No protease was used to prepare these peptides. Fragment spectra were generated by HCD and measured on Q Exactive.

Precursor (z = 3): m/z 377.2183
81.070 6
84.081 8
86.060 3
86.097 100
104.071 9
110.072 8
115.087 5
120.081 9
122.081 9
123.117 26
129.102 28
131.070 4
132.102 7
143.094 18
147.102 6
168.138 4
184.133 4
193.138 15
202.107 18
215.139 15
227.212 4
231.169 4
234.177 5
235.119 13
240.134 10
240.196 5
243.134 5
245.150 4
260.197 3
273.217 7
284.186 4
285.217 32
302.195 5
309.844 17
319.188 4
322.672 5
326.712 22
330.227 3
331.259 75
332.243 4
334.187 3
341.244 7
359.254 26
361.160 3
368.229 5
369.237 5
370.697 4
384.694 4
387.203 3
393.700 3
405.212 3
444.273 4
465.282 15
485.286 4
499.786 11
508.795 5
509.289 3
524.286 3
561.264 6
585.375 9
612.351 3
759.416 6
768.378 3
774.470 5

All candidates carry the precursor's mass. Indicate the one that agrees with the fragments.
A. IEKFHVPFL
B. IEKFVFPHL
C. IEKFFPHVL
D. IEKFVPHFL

C, i.e. IEKFFPHVL. b and y ions that find a matching peak: 5 for A, 5 for B, 7 for C and 5 for D.

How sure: 0.99
Peak assignments: y1 = 132.102 | y2 = 231.169 | y3 = 368.229 | y4 = 465.282 | y5 = 612.351 | y6 = 759.416 | b2 = 243.134 | a2 = 215.139 | int PHV = 334.187 | int EKF-H2O = 387.203 | int EKF = 405.212 | imm K-NH3 = 84.081 | imm L/I = 86.097 | imm H = 110.072 | imm F = 120.081